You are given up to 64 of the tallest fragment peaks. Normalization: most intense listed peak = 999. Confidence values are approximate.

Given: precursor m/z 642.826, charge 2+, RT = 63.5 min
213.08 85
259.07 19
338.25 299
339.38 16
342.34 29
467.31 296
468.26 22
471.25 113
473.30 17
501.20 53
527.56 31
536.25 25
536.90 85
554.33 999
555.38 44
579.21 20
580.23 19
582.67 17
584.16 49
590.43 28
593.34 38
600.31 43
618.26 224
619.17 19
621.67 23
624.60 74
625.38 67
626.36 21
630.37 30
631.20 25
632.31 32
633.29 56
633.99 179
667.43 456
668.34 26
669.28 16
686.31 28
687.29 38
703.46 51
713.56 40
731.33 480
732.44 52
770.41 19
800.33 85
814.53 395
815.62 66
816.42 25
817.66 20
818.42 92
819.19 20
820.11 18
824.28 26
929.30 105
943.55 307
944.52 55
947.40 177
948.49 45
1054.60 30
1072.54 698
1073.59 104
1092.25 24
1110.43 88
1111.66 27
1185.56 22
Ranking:
- VLEEFISEYR | 99%
Mods: none
Calculated monoisotopic mass: 1283.6398 Da
Intensity explained: 88%
Backbone bonds with an ion: 9 of 9
Interpreted peaks: y4 at 554.33; y8 at 1072.54; b6 at 731.33; y5 at 667.43; y6 at 814.53; y7 at 943.55; y2 at 338.25; y3 at 467.31; b5 at 618.26; precursor-H2O^2 at 633.99; b8 at 947.40; b4 at 471.25; b8-H2O at 929.30; y8 isotope at 1073.59; b7 at 818.42; b9 at 1110.43; b7-H2O at 800.33; y8^2 at 536.90; b2 at 213.08; y6 isotope at 815.62; y7 isotope at 944.52; b6 isotope at 732.44; a6 at 703.46; b8 isotope at 948.49; y4 isotope at 555.38; b5-H2O at 600.31; b6-H2O at 713.56; y9^2 at 593.34; y8-H2O at 1054.60; b3 at 342.34; a5 at 590.43; y5 isotope at 668.34; y4-H2O at 536.25; y3 isotope at 468.26; y9 at 1185.56; b5 isotope at 619.17

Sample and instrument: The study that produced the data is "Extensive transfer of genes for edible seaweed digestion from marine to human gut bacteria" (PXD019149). The sample was taken from Bacteroides thetaiotaomicron. The sample: strain: 3731. The proteins underwent trypsin digestion. Setup: LTQ Orbitrap Classic, CID. Fragment m/z values are accurate only to about 0.5.